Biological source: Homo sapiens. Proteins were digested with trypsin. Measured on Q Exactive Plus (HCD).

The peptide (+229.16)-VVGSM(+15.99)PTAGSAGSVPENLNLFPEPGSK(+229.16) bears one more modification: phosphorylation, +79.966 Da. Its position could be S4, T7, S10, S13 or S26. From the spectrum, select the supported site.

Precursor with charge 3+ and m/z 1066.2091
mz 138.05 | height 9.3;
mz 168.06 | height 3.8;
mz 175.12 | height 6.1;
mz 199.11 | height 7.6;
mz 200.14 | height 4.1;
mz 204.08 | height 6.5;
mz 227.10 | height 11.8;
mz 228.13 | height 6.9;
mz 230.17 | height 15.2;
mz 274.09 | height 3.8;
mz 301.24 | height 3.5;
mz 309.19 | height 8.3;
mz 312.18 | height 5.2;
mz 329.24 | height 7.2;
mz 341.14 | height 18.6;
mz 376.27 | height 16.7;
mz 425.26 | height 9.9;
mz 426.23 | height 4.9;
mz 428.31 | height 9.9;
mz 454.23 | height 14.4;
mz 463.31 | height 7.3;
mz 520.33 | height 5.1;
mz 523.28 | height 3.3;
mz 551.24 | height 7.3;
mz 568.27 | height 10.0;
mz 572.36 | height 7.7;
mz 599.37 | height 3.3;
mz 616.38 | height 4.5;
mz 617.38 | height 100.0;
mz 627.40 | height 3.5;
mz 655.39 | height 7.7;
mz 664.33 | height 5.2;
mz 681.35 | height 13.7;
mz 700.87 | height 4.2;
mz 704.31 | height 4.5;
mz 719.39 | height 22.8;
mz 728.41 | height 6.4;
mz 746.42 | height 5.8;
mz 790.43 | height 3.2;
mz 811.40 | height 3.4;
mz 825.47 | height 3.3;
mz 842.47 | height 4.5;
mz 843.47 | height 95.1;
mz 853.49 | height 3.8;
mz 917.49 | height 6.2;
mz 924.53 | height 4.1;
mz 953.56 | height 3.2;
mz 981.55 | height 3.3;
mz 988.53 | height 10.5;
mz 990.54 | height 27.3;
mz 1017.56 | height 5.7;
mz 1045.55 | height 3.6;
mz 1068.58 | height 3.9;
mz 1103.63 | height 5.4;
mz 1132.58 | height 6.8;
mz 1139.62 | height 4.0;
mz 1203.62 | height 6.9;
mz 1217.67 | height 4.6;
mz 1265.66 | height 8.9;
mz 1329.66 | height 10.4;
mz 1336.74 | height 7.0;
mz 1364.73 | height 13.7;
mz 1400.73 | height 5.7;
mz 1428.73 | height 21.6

S13 carries the modification: (+229.16)-VVGSM(+15.99)PTAGSAGS(+79.97)VPENLNLFPEPGSK(+229.16). Placement on S13 fits b10 at 1132.58 and b11 at 1203.62; placement on S10 does not. The site that agrees with b8 at 988.53, b10 at 1132.58 and b11 at 1203.62 is S13 and not T7. Checked against b4 at 572.36, b5 at 719.39 and b8 at 988.53: S13 fits, no fit for S4.

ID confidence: confident
Annotated peaks: 199.11 [int. PT], 200.14 [int. NL-CO], 227.10 [int. PE], 228.13 [int. NL], 230.17 [tag ion], 301.24 [a1], 309.19 [y4(2+)], 329.24 [b1], 341.14 [int. PEN], 376.27 [y1], 428.31 [b2], 454.23 [int. PENL], 463.31 [y2], 520.33 [y3], 568.27 [int. PENLN], 572.36 [b4], 599.37 [y4-H2O], 617.38 [y4], 655.39 [b5-CH4SO], 681.35 [int. PENLNL], 719.39 [b5], 728.41 [y5-H2O], 746.42 [y5], 825.47 [y6-H2O], 843.47 [y6], 853.49 [b7-CH4SO], 917.49 [b7], 924.53 [b8-CH4SO], 981.55 [b9-CH4SO], 988.53 [b8], 990.54 [y7], 1017.56 [a9], 1045.55 [b9], 1068.58 [b10-CH4SO], 1103.63 [y8], 1132.58 [b10], 1139.62 [b11-CH4SO], 1203.62 [b11], 1217.67 [y9], 1329.66 [b13-H3PO4], 1428.73 [b14-H3PO4]